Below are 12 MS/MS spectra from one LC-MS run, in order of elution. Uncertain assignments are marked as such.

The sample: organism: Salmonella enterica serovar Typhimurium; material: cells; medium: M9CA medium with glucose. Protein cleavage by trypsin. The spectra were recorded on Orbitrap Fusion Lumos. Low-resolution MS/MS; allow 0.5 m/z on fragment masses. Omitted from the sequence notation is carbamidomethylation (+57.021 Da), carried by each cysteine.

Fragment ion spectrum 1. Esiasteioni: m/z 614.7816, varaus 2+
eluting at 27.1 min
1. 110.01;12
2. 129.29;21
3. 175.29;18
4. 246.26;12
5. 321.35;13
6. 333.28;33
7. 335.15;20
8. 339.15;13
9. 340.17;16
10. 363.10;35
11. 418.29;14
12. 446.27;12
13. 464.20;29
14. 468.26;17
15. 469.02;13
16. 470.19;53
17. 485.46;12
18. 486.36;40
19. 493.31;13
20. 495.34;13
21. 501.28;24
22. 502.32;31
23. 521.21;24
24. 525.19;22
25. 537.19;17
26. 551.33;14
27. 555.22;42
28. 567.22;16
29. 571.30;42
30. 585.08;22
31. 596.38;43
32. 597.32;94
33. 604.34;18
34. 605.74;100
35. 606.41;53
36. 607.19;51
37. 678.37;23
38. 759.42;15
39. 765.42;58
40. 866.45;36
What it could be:
1. (pyro)-QNHTSAHHSAR | 0.99
Fragment ions: 175.29: y1 +R; 246.26: y2 +A; 333.28: y3 +S; 470.19: y4 +H; 678.37: y6 +AH; 765.42: y7 +S; 866.45: y8 +T; 502.32: y9++ +H; 363.10: b3 +(pyro)-QNH; 464.20: b4 +T; 551.33: b5 +S; 759.42: b7 +AH; 446.27: b4-H2O; 604.34: b6-H2O; 335.15: a3; 605.74: precursor-H2O++; 110.01: imm. H

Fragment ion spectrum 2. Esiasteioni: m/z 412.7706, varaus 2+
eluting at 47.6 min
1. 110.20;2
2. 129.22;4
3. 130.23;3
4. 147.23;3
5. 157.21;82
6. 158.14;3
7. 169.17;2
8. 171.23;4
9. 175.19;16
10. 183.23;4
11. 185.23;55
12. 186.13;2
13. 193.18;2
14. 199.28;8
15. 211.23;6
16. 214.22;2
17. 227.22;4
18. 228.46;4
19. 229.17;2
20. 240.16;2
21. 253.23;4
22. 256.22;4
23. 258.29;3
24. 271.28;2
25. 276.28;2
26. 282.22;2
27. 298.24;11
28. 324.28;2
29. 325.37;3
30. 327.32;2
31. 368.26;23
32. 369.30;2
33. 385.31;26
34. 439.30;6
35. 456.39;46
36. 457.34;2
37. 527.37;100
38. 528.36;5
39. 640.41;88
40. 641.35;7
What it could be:
1. ALLAAPLR | 0.80
2. ALIAAPLR | 0.20
I/L variants: identical fragment masses.
Fragment ions under the best match: 175.19: y1 +R; 385.31: y3 +PL; 456.39: y4 +A; 527.37: y5 +A; 640.41: y6 +L; 185.23: b2 +AL; 298.24: b3 +L; 369.30: b4 +A; 271.28: y2-NH3; 368.26: y3-NH3; 439.30: y4-NH3; 157.21: a2; 457.34: y4 iso1; 528.36: y5 iso1; 641.35: y6 iso1

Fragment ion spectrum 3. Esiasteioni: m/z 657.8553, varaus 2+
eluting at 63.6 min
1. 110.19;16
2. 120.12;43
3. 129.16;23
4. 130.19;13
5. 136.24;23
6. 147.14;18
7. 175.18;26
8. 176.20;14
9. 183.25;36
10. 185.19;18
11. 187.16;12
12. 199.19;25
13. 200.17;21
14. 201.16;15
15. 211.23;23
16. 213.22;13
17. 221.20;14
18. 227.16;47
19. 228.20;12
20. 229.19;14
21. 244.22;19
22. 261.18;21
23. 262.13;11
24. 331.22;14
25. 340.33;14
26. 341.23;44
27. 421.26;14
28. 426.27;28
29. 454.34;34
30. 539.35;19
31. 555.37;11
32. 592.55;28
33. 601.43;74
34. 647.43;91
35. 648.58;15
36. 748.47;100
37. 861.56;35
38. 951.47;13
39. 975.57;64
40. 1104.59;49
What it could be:
1. LPENITPEFVR | 0.99
Fragment ions: 175.18: y1 +R; 421.26: y3 +FV; 647.43: y5 +PE; 748.47: y6 +T; 861.56: y7 +I; 975.57: y8 +N; 1104.59: y9 +E; 601.43: y10++ +P; 211.23: b2 +LP; 340.33: b3 +E; 454.34: b4 +N; 592.55: y10-H2O++; 183.25: a2; 426.27: a4; 539.35: a5; 120.12: imm. F; 648.58: y5 iso1

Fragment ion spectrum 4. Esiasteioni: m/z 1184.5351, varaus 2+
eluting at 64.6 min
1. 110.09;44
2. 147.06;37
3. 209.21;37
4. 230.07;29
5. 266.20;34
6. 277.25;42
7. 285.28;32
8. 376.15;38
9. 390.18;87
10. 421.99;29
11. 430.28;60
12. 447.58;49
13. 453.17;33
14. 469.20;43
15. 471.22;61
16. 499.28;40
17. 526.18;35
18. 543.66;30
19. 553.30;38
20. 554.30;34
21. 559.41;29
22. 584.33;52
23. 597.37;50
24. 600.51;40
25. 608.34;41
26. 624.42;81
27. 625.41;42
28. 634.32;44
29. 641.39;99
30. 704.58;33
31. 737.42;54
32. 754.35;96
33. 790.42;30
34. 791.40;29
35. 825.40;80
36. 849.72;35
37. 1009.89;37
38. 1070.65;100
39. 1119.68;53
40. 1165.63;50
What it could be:
1. CPHAMEICNNAPPLEAFSPGR | 0.60
Fragment ions: 634.32: y6; 1070.65: y10; 597.37: b5; 230.07: a2; 110.09: imm. H

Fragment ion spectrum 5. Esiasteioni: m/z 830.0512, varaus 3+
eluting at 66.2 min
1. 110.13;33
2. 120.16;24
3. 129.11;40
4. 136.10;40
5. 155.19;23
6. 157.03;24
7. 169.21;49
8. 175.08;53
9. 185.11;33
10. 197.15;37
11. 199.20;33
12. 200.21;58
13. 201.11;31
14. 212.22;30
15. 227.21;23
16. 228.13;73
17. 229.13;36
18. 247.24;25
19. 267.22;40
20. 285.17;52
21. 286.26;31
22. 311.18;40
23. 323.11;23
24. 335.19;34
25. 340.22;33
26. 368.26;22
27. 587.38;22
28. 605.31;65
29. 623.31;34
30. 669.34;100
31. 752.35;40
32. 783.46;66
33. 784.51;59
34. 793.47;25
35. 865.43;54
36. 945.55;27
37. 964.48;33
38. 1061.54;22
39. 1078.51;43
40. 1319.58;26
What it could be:
1. AGLPVNGPCEM(ox)SAQDYLPHM(ox)LR | 0.60
Fragment ions: 175.08: y1 +R; 669.34: y5; 335.19: y5++; 945.55: y7 +YL; 129.11: b2 +AG; 157.03: y1-H2O; 110.13: imm. H; 136.10: imm. Y

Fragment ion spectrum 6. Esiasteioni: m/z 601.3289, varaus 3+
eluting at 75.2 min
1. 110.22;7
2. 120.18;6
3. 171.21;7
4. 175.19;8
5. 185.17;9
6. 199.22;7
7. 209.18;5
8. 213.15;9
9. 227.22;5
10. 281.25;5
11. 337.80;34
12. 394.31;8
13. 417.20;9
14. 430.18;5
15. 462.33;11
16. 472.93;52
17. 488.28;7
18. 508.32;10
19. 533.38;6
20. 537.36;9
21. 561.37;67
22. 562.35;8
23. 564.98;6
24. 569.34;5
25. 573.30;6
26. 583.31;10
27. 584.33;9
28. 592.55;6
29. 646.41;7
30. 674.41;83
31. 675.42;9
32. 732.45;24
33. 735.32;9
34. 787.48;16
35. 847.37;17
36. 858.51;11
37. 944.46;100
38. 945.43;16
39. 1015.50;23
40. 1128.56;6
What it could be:
1. HAGPVVLIAPDMQNALR | 0.99
Fragment ions: 175.19: y1 +R; 732.45: y6; 847.37: y7 +D; 944.46: y8 +P; 472.93: y8++; 1015.50: y9 +A; 508.32: y9++; 1128.56: y10 +I; 564.98: y10++; 209.18: b2 +HA; 462.33: b5 +GPV; 561.37: b6 +V; 281.25: b6++; 674.41: b7 +L; 337.80: b7++; 787.48: b8 +I; 394.31: b8++; 858.51: b9 +A; 583.31: y5-H2O; 592.55: b12-H2O++; 533.38: a6; 646.41: a7; 562.35: b6 iso1; 675.42: b7 iso1; 945.43: y8 iso1

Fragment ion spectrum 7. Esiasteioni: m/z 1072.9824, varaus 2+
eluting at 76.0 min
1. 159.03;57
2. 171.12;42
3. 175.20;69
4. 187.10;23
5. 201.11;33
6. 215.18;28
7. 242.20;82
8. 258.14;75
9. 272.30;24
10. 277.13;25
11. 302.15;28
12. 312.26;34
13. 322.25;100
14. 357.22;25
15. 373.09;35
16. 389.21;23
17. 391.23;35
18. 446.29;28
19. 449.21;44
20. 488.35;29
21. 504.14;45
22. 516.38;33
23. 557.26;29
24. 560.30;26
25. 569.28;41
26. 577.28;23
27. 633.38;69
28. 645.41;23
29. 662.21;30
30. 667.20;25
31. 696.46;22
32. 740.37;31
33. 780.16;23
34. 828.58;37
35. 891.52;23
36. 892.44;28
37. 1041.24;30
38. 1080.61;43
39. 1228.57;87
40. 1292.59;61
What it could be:
1. IQFDWYPTSDSTAPVDM(ox)R | 0.90
Fragment ions: 175.20: y1 +R; 322.25: y2 +M(ox); 633.38: y5 +PVD; 892.44: y8 +STA; 1292.59: y12; 242.20: b2 +IQ; 389.21: b3 +F; 504.14: y9++ or b4; 159.03: imm. W

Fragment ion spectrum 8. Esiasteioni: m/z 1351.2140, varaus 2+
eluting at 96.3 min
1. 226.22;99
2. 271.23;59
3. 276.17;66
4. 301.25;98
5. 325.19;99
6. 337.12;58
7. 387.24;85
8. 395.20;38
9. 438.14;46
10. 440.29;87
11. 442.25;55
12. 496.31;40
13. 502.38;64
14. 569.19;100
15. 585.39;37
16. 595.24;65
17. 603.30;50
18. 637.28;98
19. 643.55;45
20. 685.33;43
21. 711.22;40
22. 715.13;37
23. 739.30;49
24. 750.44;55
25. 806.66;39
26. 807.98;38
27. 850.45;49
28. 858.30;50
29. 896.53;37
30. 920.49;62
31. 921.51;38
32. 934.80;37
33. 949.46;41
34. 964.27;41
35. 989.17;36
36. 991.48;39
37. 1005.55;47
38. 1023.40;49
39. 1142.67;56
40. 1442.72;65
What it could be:
1. AAQPQVDEGLSYPLLQQLLAQHPGK | 0.90
Fragment ions: 301.25: y3 +PGK; 438.14: y4 +H; 637.28: y6 +AQ; 750.44: y7 +L; 991.48: y9 +QL; 1442.72: y13; 271.23: b3 +AAQ; 496.31: b5 +PQ; 595.24: b6 +V; 896.53: b9 +DEG

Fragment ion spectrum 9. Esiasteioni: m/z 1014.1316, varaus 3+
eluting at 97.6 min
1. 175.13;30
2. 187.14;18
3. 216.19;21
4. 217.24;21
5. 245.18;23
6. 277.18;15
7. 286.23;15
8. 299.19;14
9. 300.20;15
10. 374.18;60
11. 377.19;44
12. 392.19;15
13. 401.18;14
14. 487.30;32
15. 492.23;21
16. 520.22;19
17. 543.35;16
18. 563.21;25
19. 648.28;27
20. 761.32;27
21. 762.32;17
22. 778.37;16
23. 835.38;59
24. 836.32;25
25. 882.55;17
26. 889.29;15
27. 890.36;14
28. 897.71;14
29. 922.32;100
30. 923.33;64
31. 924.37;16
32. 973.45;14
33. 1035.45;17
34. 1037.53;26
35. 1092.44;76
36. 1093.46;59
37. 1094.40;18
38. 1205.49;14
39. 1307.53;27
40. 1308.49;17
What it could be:
1. M(ox)EDQQLQTLGEVMTNTLGISGSQADSDR | 0.99
Fragment ions: 175.13: y1 +R; 377.19: y3 +SD; 492.23: y4 +D; 563.21: y5 +A; 778.37: y7 +SQ; 835.38: y8 +G; 922.32: y9 +S; 1035.45: y10 +I; 1092.44: y11 +G; 1205.49: y12 +L; 277.18: b2 +M(ox)E; 392.19: b3 +D; 520.22: b4 +Q; 648.28: b5 +Q; 889.29: b7 +LQ; 374.18: b3-H2O; 973.45: b8-NH3; 836.32: y8 iso1; 923.33: y9 iso1; 1093.46: y11 iso1

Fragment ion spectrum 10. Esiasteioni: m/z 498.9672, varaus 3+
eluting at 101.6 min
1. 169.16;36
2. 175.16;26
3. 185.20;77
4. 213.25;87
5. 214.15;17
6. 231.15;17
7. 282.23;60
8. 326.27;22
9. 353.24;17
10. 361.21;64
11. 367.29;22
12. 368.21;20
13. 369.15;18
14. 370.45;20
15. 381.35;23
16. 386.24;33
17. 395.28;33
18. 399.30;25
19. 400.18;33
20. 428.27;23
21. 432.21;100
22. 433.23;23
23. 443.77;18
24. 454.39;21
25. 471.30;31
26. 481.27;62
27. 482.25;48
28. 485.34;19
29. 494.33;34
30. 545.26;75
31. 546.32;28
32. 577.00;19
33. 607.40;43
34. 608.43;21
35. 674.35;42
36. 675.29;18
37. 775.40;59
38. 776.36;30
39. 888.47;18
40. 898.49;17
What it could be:
1. VLLPALLTEIAGER | 0.99
Fragment ions: 175.16: y1 +R; 361.21: y3 +GE; 432.21: y4 +A; 545.26: y5 +I; 674.35: y6 +E; 775.40: y7 +T; 888.47: y8 +L; 213.25: b2 +VL; 326.27: b3 +L; 494.33: b5 +PA; 607.40: b6 +L; 185.20: a2; 433.23: y4 iso1; 546.32: y5 iso1; 608.43: b6 iso1; 675.29: y6 iso1; 776.36: y7 iso1

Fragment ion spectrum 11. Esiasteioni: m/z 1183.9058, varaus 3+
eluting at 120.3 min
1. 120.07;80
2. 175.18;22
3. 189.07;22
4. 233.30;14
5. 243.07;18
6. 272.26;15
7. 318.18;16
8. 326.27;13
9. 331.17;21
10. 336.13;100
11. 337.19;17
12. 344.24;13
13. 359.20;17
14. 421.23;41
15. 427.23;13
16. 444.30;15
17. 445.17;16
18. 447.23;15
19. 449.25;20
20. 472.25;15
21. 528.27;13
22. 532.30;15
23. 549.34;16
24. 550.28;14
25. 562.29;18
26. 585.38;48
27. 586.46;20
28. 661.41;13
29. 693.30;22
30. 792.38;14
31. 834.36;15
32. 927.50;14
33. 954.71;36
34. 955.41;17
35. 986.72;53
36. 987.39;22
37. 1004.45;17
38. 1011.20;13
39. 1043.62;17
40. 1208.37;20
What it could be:
1. MGFIEDVETIMAQIPEGHQTALFSATM(ox)PEAIR | 0.85
Fragment ions: 175.18: y1 +R; 359.20: y3 +AI; 585.38: y5 +PE; 986.72: y18++; 1208.37: y22++; 189.07: b2 +MG; 336.13: b3 +F; 449.25: b4 +I; 693.30: b6 +ED; 792.38: b7 +V; 318.18: b3-H2O; 1004.45: b9-H2O; 421.23: a4; 120.07: imm. F; 586.46: y5 iso1

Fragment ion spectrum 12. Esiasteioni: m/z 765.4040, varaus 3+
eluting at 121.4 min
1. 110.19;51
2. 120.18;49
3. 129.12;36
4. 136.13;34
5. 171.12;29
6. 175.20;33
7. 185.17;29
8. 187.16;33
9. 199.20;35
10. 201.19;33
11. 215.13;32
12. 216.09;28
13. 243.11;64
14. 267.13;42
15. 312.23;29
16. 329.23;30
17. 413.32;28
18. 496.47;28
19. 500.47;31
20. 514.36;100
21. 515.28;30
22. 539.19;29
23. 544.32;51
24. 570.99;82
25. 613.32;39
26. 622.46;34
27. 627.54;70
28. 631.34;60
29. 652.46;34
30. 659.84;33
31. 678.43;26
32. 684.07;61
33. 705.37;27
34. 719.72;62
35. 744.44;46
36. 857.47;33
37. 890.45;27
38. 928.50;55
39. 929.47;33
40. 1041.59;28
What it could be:
1. HEFM(ox)TVEHLLLALLSNPSAR | 0.99
Fragment ions: 175.20: y1 +R; 544.32: y5; 631.34: y6 +S; 744.44: y7 +L; 857.47: y8 +L; 928.50: y9 +A; 1041.59: y10 +L; 267.13: b2 +HE; 890.45: b7; 514.36: b8++ +H; 570.99: b9++ +L; 627.54: b10++ +L; 684.07: b11++ +L; 622.46: b16+++; 413.32: y4-NH3; 539.19: y15-H2O+++; 719.72: b12++ or y19+++; 110.19: imm. H; 120.18: imm. F; 929.47: y9 iso1